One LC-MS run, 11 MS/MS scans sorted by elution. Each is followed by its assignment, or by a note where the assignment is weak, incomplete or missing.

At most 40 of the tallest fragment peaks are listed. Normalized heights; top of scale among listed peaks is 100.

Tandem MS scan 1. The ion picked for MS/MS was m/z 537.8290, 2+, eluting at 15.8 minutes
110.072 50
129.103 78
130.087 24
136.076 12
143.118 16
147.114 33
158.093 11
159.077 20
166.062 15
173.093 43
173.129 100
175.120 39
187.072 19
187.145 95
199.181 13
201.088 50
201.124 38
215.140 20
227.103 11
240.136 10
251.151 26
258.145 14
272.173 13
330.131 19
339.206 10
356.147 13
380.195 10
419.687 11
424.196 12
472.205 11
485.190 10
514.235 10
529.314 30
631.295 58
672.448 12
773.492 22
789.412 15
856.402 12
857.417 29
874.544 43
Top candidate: SLTTVQGLKK 0.90
Ions assigned:
110.072 50 ?
129.103 78 y_1-H2O
130.087 24 y_1-NH3
136.076 12 ?
143.118 16 ?
147.114 33 y_1
158.093 11 ?
159.077 20 ?
166.062 15 ?
173.093 43 ?
173.129 100 a_2
175.120 39 ?
187.072 19 ?
187.145 95 ?
199.181 13 ?
201.088 50 ?
201.124 38 b_2
215.140 20 ?
227.103 11 ?
240.136 10 ?
251.151 26 ?
258.145 14 ?
272.173 13 ?
330.131 19 ?
339.206 10 ?
356.147 13 ?
380.195 10 ?
419.687 11 ?
424.196 12 ?
472.205 11 ?
485.190 10 ?
514.235 10 ?
529.314 30 parent-NH3 2+
631.295 58 ?
672.448 12 y_6
773.492 22 y_7
789.412 15 ?
856.402 12 ?
857.417 29 ?
874.544 43 y_8

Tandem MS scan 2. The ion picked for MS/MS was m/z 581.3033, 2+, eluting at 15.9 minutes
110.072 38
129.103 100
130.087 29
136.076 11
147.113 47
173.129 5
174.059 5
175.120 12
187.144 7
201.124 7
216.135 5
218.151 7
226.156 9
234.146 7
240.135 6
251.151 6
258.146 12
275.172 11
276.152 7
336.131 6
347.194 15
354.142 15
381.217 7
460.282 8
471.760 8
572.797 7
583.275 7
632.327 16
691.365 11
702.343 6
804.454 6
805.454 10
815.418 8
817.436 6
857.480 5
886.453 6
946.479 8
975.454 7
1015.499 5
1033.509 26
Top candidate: KSEDELLAEK 0.99
Ions assigned:
110.072 38 ?
129.103 100 y_1-H2O
130.087 29 y_1-NH3
136.076 11 ?
147.113 47 y_1
173.129 5 ?
174.059 5 ?
175.120 12 ?
187.144 7 ?
201.124 7 ?
216.135 5 b_2
218.151 7 ?
226.156 9 ?
234.146 7 ?
240.135 6 ?
251.151 6 ?
258.146 12 y_2-H2O
275.172 11 ?
276.152 7 ?
336.131 6 ?
347.194 15 y_3
354.142 15 ?
381.217 7 ?
460.282 8 y_4
471.760 8 ?
572.797 7 parent-NH3 2+
583.275 7 ?
632.327 16 ?
691.365 11 ?
702.343 6 ?
804.454 6 ?
805.454 10 ?
815.418 8 b_7
817.436 6 y_7
857.480 5 ?
886.453 6 b_8
946.479 8 y_8
975.454 7 ?
1015.499 5 b_9
1033.509 26 y_9

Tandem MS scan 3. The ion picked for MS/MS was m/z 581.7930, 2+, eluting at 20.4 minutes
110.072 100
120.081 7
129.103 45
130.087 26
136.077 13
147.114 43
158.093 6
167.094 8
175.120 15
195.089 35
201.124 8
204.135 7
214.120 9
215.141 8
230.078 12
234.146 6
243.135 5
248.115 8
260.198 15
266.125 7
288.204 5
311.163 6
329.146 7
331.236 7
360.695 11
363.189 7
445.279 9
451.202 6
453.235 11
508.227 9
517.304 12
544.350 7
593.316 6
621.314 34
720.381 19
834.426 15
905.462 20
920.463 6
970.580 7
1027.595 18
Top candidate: IENMQEVTAK 0.60 or NSETGENVAIK via the M+1 peak 0.20 or another sequence or form 0.20
More than one peptide fits the precursor and some of the fragments.
Ions assigned for the first candidate:
110.072 100 ?
120.081 7 ?
129.103 45 y_1-H2O
130.087 26 y_1-NH3
136.077 13 ?
147.114 43 y_1
158.093 6 ?
167.094 8 ?
175.120 15 ?
195.089 35 ?
201.124 8 y_2-NH3
204.135 7 ?
214.120 9 ?
215.141 8 a_2
230.078 12 ?
234.146 6 ?
243.135 5 b_2
248.115 8 ?
260.198 15 ?
266.125 7 ?
288.204 5 ?
311.163 6 ?
329.146 7 ?
331.236 7 ?
360.695 11 ?
363.189 7 ?
445.279 9 ?
451.202 6 ?
453.235 11 ?
508.227 9 ?
517.304 12 ?
544.350 7 ?
593.316 6 ?
621.314 34 ?
720.381 19 ?
834.426 15 ?
905.462 20 ?
920.463 6 y_8
970.580 7 ?
1027.595 18 ?

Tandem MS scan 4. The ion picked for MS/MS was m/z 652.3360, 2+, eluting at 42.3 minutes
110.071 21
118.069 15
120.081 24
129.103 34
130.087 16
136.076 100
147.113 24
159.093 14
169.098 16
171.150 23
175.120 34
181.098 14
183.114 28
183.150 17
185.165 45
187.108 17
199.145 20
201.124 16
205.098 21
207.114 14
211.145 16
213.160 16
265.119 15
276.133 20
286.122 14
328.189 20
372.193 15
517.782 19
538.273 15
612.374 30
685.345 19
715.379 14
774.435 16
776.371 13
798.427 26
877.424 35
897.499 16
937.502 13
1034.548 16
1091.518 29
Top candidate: FGAMVIFPEHR 0.99
Ions assigned:
110.071 21 immonium H
118.069 15 ?
120.081 24 immonium F
129.103 34 ?
130.087 16 ?
136.076 100 ?
147.113 24 ?
159.093 14 ?
169.098 16 ?
171.150 23 ?
175.120 34 y_1
181.098 14 ?
183.114 28 ?
183.150 17 ?
185.165 45 ?
187.108 17 ?
199.145 20 ?
201.124 16 ?
205.098 21 b_2
207.114 14 ?
211.145 16 ?
213.160 16 ?
265.119 15 ?
276.133 20 b_3
286.122 14 ?
328.189 20 ?
372.193 15 ?
517.782 19 ?
538.273 15 y_4
612.374 30 ?
685.345 19 y_5
715.379 14 ?
774.435 16 ?
776.371 13 ?
798.427 26 y_6
877.424 35 ?
897.499 16 y_7
937.502 13 ?
1034.548 16 ?
1091.518 29 ?

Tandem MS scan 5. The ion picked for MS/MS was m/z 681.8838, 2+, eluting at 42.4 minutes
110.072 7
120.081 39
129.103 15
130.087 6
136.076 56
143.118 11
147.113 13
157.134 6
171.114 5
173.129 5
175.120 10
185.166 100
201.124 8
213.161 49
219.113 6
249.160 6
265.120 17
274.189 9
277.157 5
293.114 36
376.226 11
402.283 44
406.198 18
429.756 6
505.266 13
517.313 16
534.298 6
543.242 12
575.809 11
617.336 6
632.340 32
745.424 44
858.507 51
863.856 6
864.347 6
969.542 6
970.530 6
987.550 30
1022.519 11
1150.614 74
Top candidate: VIYELIDDVRK 0.99
Ions assigned:
110.072 7 ?
120.081 39 ?
129.103 15 y_1-H2O
130.087 6 y_1-NH3
136.076 56 immonium Y
143.118 11 ?
147.113 13 y_1
157.134 6 ?
171.114 5 ?
173.129 5 ?
175.120 10 ?
185.166 100 a_2
201.124 8 ?
213.161 49 b_2
219.113 6 ?
249.160 6 int. IY-CO
265.120 17 int. YE-CO
274.189 9 ?
277.157 5 int. IY
293.114 36 int. YE
376.226 11 b_3
402.283 44 y_3
406.198 18 int. IYE
429.756 6 y_7 2+
505.266 13 b_4
517.313 16 y_4
534.298 6 ?
543.242 12 ?
575.809 11 y_9 2+
617.336 6 ?
632.340 32 y_5
745.424 44 y_6
858.507 51 y_7
863.856 6 ?
864.347 6 ?
969.542 6 y_8-H2O
970.530 6 y_8-NH3
987.550 30 y_8
1022.519 11 ?
1150.614 74 y_9

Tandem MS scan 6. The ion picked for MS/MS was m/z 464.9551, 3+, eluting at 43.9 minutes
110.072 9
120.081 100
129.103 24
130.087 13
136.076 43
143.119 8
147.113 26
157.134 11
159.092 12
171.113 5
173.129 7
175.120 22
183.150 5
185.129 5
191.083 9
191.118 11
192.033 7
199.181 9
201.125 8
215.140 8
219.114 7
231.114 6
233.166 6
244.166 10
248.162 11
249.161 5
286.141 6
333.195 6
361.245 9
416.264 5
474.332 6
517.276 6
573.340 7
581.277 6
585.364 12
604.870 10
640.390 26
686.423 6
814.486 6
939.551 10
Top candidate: IALRPPMLQVVR 0.85 or another sequence or form 0.15
Ions assigned:
110.072 9 ?
120.081 100 ?
129.103 24 ?
130.087 13 ?
136.076 43 ?
143.119 8 ?
147.113 26 ?
157.134 11 a_2
159.092 12 ?
171.113 5 ?
173.129 7 ?
175.120 22 y_1
183.150 5 ?
185.129 5 b_2
191.083 9 ?
191.118 11 ?
192.033 7 ?
199.181 9 ?
201.125 8 ?
215.140 8 ?
219.114 7 ?
231.114 6 ?
233.166 6 ?
244.166 10 ?
248.162 11 ?
249.161 5 ?
286.141 6 ?
333.195 6 ?
361.245 9 ?
416.264 5 ?
474.332 6 ?
517.276 6 ?
573.340 7 ?
581.277 6 ?
585.364 12 ?
604.870 10 y_10 2+
640.390 26 y_11 2+
686.423 6 ?
814.486 6 ?
939.551 10 y_8

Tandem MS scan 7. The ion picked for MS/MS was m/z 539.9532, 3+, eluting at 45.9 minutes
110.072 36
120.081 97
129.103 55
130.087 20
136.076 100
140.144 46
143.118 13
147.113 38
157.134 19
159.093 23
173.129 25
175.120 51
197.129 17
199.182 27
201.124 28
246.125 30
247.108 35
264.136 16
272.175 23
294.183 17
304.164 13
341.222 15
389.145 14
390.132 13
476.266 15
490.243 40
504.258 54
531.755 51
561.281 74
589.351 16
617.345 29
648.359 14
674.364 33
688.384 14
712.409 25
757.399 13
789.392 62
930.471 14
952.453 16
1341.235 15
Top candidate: RSPYIASMGVYVFK 0.99
Ions assigned:
110.072 36 ?
120.081 97 immonium F
129.103 55 y_1-H2O
130.087 20 y_1-NH3
136.076 100 immonium Y
140.144 46 ?
143.118 13 ?
147.113 38 y_1
157.134 19 ?
159.093 23 ?
173.129 25 ?
175.120 51 ?
197.129 17 y_3 2+
199.182 27 ?
201.124 28 ?
246.125 30 ?
247.108 35 ?
264.136 16 ?
272.175 23 ?
294.183 17 y_2
304.164 13 ?
341.222 15 ?
389.145 14 ?
390.132 13 ?
476.266 15 a_4
490.243 40 ?
504.258 54 b_4
531.755 51 ?
561.281 74 ?
589.351 16 a_5
617.345 29 b_5
648.359 14 ?
674.364 33 ?
688.384 14 b_6
712.409 25 y_6
757.399 13 b_7-H2O
789.392 62 ?
930.471 14 y_8
952.453 16 ?
1341.235 15 ?

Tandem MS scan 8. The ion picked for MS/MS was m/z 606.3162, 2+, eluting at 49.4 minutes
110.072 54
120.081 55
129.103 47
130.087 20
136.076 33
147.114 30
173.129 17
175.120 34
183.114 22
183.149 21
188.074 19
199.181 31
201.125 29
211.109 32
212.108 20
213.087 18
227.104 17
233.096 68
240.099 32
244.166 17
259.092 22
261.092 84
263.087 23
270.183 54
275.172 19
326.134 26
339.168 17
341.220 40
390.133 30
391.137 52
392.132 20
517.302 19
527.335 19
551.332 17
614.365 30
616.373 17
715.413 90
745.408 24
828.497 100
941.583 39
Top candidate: (-17.03)-QQVQEVLEGAK 0.99
Ions assigned:
110.072 54 ?
120.081 55 ?
129.103 47 y_1-H2O
130.087 20 y_1-NH3
136.076 33 ?
147.114 30 y_1
173.129 17 ?
175.120 34 ?
183.114 22 ?
183.149 21 ?
188.074 19 ?
199.181 31 ?
201.125 29 y_2-NH3
211.109 32 ?
212.108 20 ?
213.087 18 ?
227.104 17 ?
233.096 68 ?
240.099 32 b_2
244.166 17 ?
259.092 22 ?
261.092 84 ?
263.087 23 ?
270.183 54 ?
275.172 19 y_3
326.134 26 ?
339.168 17 b_3
341.220 40 ?
390.133 30 ?
391.137 52 ?
392.132 20 ?
517.302 19 y_5
527.335 19 ?
551.332 17 ?
614.365 30 ?
616.373 17 y_6
715.413 90 ?
745.408 24 y_7
828.497 100 ?
941.583 39 ?

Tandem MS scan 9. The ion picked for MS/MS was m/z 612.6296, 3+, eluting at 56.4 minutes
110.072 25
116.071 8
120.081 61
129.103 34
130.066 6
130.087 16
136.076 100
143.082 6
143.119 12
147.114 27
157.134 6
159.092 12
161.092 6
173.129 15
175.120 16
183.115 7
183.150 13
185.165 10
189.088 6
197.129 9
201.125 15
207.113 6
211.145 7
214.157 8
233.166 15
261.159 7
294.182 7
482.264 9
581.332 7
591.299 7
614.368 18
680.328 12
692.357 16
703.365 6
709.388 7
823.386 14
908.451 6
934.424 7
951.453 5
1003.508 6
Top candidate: STGISLYYQMTDESLK 0.90
Ions assigned:
110.072 25 ?
116.071 8 ?
120.081 61 ?
129.103 34 y_1-H2O
130.066 6 ?
130.087 16 y_1-NH3
136.076 100 immonium Y
143.082 6 ?
143.119 12 ?
147.114 27 y_1
157.134 6 ?
159.092 12 ?
161.092 6 a_2
173.129 15 ?
175.120 16 ?
183.115 7 ?
183.150 13 ?
185.165 10 ?
189.088 6 b_2
197.129 9 ?
201.125 15 ?
207.113 6 ?
211.145 7 ?
214.157 8 ?
233.166 15 ?
261.159 7 ?
294.182 7 ?
482.264 9 ?
581.332 7 ?
591.299 7 y_5
614.368 18 ?
680.328 12 ?
692.357 16 y_6
703.365 6 ?
709.388 7 ?
823.386 14 y_7
908.451 6 ?
934.424 7 y_8-NH3
951.453 5 y_8
1003.508 6 ?

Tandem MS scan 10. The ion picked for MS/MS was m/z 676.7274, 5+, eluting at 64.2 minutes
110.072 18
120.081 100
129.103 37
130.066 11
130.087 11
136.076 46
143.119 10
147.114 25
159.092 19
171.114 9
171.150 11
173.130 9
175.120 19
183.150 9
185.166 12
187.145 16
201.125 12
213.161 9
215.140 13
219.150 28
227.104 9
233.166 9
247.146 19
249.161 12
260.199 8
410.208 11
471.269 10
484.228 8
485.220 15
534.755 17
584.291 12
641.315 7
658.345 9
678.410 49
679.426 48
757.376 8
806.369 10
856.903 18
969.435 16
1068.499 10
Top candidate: FVYLMGADDVSLDKLPDDAFVVYQGHHGDR 0.90
Ions assigned:
110.072 18 immonium H
120.081 100 immonium F
129.103 37 ?
130.066 11 ?
130.087 11 ?
136.076 46 immonium Y
143.119 10 ?
147.114 25 ?
159.092 19 ?
171.114 9 ?
171.150 11 ?
173.130 9 int. SL-CO
175.120 19 y_1
183.150 9 ?
185.166 12 ?
187.145 16 ?
201.125 12 int. SL
213.161 9 ?
215.140 13 ?
219.150 28 a_2
227.104 9 ?
233.166 9 ?
247.146 19 b_2
249.161 12 ?
260.199 8 ?
410.208 11 b_3
471.269 10 ?
484.228 8 y_4
485.220 15 y_8 2+
534.755 17 y_9 2+
584.291 12 y_10 2+
641.315 7 ?
658.345 9 ?
678.410 49 ?
679.426 48 ?
757.376 8 ?
806.369 10 y_7
856.903 18 y_15 2+
969.435 16 y_8
1068.499 10 y_9

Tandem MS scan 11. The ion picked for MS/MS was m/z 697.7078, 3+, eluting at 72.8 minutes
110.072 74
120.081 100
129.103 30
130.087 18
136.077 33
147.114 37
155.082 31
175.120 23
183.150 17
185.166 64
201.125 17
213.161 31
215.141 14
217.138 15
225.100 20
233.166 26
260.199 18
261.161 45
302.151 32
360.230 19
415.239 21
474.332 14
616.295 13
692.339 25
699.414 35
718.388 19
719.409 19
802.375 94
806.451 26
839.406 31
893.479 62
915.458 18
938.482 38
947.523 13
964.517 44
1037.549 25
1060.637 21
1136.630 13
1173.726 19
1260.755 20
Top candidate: VLPGFLGGSADLASSNMTLLK 0.85 or another sequence or form 0.15
Ions assigned:
110.072 74 ?
120.081 100 immonium F
129.103 30 y_1-H2O
130.087 18 y_1-NH3
136.077 33 ?
147.114 37 y_1
155.082 31 ?
175.120 23 ?
183.150 17 ?
185.166 64 a_2
201.125 17 ?
213.161 31 b_2
215.141 14 ?
217.138 15 ?
225.100 20 ?
233.166 26 ?
260.199 18 y_2
261.161 45 ?
302.151 32 int. PGF
360.230 19 ?
415.239 21 int. LPGF
474.332 14 y_4
616.295 13 ?
692.339 25 ?
699.414 35 ?
718.388 19 ?
719.409 19 y_6
802.375 94 ?
806.451 26 y_7
839.406 31 ?
893.479 62 y_8
915.458 18 ?
938.482 38 ?
947.523 13 ?
964.517 44 y_9
1037.549 25 ?
1060.637 21 ?
1136.630 13 ?
1173.726 19 ?
1260.755 20 ?

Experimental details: Protein cleavage by trypsin. Fragmentation by HCD.